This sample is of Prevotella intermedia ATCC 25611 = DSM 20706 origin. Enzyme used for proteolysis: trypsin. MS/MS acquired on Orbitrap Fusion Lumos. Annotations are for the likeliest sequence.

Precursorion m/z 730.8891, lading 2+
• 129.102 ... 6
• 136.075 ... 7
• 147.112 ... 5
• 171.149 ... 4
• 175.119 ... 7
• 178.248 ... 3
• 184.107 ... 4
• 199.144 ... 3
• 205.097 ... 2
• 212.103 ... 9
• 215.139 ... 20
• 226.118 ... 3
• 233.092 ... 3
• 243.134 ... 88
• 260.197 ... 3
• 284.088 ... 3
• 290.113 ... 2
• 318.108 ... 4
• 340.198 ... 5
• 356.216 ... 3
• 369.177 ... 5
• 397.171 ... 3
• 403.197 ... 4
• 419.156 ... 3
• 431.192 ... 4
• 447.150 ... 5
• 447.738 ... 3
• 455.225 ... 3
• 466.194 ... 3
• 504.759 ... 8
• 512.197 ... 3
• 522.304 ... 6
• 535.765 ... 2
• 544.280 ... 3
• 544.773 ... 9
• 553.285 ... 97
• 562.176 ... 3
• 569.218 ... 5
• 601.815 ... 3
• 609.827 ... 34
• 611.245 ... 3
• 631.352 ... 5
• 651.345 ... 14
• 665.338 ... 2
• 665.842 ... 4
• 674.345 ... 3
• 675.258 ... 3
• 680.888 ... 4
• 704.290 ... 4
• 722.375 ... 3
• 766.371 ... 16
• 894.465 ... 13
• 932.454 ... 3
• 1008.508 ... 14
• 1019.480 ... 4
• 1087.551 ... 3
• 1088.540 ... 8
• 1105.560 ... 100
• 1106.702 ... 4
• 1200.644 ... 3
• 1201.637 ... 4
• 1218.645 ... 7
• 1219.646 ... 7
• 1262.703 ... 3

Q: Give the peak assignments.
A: 175.119 = y1 +R; 522.304 = y4 +AYL; 651.345 = y5 +E; 766.371 = y6 +D; 894.465 = y7 +K; 447.738 = y7^2; 1008.508 = y8 +N; 504.759 = y8^2; 1105.560 = y9 +P; 553.285 = y9^2; 1218.645 = y10 +I; 609.827 = y10^2; 674.345 = y11^2 +E; 243.134 = b2 +IE; 356.216 = b3 +I; 1087.551 = y9-H2O; 1088.540 = y9-NH3; 544.280 = y9-H2O^2; 544.773 = y9-NH3^2; 1200.644 = y10-H2O; 665.338 = y11-H2O^2; 215.139 = a2; 722.375 = precursor-NH3^2; 184.107 = internal-PN-CO; 212.103 = internal-PN; 340.198 = internal-PNK; 455.225 = internal-PNKD; 136.075 = Imm-Y; 1201.637 = y10-H2O 13C; 1219.646 = y10 13C

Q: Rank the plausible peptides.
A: IEIPNKDEAYLR, probability 99%